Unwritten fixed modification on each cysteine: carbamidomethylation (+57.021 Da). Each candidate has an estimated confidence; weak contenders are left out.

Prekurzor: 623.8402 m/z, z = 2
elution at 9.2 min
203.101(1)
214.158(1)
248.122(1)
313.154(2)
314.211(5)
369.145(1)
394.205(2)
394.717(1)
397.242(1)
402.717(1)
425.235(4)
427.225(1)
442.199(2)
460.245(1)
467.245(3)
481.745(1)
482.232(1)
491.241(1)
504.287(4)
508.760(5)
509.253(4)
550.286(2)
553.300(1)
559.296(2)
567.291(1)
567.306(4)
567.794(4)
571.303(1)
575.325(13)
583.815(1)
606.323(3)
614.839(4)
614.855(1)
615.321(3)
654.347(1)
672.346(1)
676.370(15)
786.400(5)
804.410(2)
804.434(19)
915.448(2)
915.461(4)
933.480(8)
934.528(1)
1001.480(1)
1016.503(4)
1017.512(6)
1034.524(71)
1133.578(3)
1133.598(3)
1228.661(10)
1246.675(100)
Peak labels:
504.287	y4
575.325	y5 +A
676.370	y6 +T
804.434	y7 +Q
402.717	y7²⁺
933.480	y8 +E
467.245	y8²⁺
1034.524	y9 +T
1133.598	y10 +V
567.306	y10²⁺
314.211	b3 +IVT
571.303	b5 +EQ
672.346	b6 +T
394.205	y7-NH3²⁺
915.461	y8-H2O
1016.503	y9-H2O
1017.512	y9-NH3
508.760	y9-H2O²⁺
509.253	y9-NH3²⁺
425.235	b4-H2O
553.300	b5-H2O
654.347	b6-H2O
614.839	precursor-H2O²⁺
615.321	precursor-NH3²⁺
1246.675	precursor
Likeliest peptide: IVTEQTANSKR
Estimated probability: 0.99
Modifications: none | Precursor mass error: -1.5 ppm | Bond coverage: 7 of 10 | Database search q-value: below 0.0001 | From protein: Inositol ABC transporter, periplasmic inositol-binding protein IbpA (ibpA, A0A0H3C834) | Position in protein: 195-205 | Precursor neutral mass: 1245.666 Da | Residues whose order the peaks leave open: N8-R11

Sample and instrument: The biological material was derived from Caulobacter vibrioides NA1000. Recorded for this sample: strain: NA1000; medium: PYE. enzyme=trypsin. Mass spectrometer used: timsTOF Pro.